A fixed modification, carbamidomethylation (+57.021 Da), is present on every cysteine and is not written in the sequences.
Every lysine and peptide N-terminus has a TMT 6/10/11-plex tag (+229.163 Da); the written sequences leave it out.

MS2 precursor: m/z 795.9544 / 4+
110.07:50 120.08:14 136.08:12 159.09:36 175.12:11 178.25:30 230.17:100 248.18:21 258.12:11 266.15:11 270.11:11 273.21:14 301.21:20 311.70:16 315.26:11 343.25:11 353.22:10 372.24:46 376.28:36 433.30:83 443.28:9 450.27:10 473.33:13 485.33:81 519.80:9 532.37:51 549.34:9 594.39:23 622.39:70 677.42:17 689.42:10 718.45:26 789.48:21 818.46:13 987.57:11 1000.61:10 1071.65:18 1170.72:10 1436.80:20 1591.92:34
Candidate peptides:
1. AALHPPALAVLSHTPDGATQTIAWVGK (90%)
Modifications: only the fixed ones
Calculated monoisotopic mass: 3179.7861 Da
Precursor mass error: +0.8 ppm
Explained intensity: 76%
Backbone bonds with an ion: 12 of 26
Protein: Probable aminopeptidase NPEPL1 (NPEPL1, Q8NDH3)
Taxon: Homo sapiens
Precursor neutral mass: 3179.788 Da
Interpreted peaks:
376.28,y(1) +K
433.30,y(2) +G
532.37,y(3) +V
718.45,y(4) +W
789.48,y(5) +A
301.21,b(1) +A
372.24,b(2) +A
485.33,b(3) +L
622.39,b(4) +H
311.70,b(4)²⁺
1000.61,b(8)
1071.65,b(9) +A
1170.72,b(10) +V
273.21,a(1)
594.39,a(4)
258.12,internal AW
266.15,internal PPA
270.11,internal PDG
353.22,internal PALA
450.27,internal PPALA
549.34,internal PPALAV
110.07,H immonium
159.09,W immonium
230.17,cleaved tag

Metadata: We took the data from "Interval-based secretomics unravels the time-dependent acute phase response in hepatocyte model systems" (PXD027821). This sample is of Homo sapiens origin. Recorded for this sample: material: secretome (cell culture supernatant). Enzyme: trypsin. Recorded on Q Exactive.